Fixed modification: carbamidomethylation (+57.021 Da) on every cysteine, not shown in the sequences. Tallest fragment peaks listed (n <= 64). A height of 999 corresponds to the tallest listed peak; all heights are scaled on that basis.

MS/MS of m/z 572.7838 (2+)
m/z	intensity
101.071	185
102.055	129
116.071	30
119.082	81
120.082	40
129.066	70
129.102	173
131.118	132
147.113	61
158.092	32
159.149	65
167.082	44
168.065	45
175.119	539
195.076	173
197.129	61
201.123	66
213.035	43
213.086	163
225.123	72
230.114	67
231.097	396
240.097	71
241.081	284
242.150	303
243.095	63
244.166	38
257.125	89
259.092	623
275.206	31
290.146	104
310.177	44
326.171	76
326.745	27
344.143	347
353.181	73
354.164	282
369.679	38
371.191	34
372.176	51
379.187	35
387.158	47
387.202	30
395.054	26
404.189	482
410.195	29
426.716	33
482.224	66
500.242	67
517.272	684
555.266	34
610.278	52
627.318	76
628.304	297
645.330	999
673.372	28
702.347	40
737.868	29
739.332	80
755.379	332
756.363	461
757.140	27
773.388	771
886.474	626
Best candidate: EELQQLNDR [0.99]
Formula: C46H77N15O19
Precursor error: +0.9 ppm
Share of listed intensity explained: 73%
Cleavages seen: 7 of 8
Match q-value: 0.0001
Organism: Danio rerio
Precursor neutral mass: 1143.553 Da
Residues the ladder does not order: none
Peak assignments:
175.119  y1
290.146  y2
404.189  y3
517.272  y4
645.330  y5
773.388  y6
387.202  y6++
886.474  y7
259.092  b2
372.176  b3
158.092  y1-NH3
387.158  y3-NH3
627.318  y5-H2O
755.379  y6-H2O
756.363  y6-NH3
241.081  b2-H2O
354.164  b3-H2O
482.224  b4-H2O
610.278  b5-H2O
102.055  a1
231.097  a2
242.150  LQ internal
257.125  QQ internal
353.181  ELQ-H2O internal
371.191  ELQ internal
101.071  immonium Q

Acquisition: This sample is of Danio rerio origin. Sample details: material: larval heads. Protease: trypsin. Spectra from Q Exactive. These are deconvoluted peaks, so an ion of higher charge, the precursor included, can appear at its 1+ m/z.